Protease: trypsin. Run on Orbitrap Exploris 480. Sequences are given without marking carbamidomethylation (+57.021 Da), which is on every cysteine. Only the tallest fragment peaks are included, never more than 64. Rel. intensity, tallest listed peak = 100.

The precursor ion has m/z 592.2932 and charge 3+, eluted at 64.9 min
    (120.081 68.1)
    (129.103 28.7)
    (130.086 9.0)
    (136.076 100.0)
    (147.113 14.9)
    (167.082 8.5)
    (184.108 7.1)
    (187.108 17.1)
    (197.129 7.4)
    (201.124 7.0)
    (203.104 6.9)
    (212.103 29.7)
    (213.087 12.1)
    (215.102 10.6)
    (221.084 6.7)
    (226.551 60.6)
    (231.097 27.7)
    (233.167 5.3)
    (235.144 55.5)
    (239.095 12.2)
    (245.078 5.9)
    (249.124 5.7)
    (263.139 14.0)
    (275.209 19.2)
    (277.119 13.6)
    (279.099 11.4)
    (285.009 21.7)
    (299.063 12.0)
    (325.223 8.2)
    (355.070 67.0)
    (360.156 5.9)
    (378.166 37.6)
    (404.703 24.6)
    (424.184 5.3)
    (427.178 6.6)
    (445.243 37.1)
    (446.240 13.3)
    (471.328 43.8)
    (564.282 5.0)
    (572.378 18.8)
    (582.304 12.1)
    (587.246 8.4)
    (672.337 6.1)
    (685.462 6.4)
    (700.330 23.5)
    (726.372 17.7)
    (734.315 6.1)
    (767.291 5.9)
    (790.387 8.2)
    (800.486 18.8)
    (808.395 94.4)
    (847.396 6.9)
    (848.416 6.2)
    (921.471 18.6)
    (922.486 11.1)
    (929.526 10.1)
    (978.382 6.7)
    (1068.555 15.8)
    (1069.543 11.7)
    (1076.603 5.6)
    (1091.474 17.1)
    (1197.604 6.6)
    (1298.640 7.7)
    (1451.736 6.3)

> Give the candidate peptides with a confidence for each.
VYDVTEFLPEHPGGSK
P(correct): 0.99

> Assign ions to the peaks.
[(120.081, "imm(F)"), (129.103, "y1-18"), (130.086, "y1-17"), (136.076, "imm(Y)"), (147.113, "y1"), (187.108, "DV-28 internal"), (201.124, "VT internal"), (203.104, "TE-28 internal"), (212.103, "PGG internal"), (213.087, "TE-18 internal"), (215.102, "DV internal"), (231.097, "TE internal"), (235.144, "a2"), (249.124, "EF-28 internal"), (263.139, "b2"), (277.119, "EF internal"), (279.099, "YD internal"), (360.156, "b3-18"), (378.166, "b3"), (404.703, "y8^2+"), (445.243, "y5"), (564.282, "y6-18"), (582.304, "y6"), (790.387, "y8-18"), (808.395, "y8"), (921.471, "y9"), (1068.555, "y10"), (1197.604, "y11"), (1298.640, "y12")]

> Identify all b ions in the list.
b2 and b3.

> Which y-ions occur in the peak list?
y1, y5, y6, y8, y9, y10, y11 and y12.

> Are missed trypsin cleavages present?
No missed sites.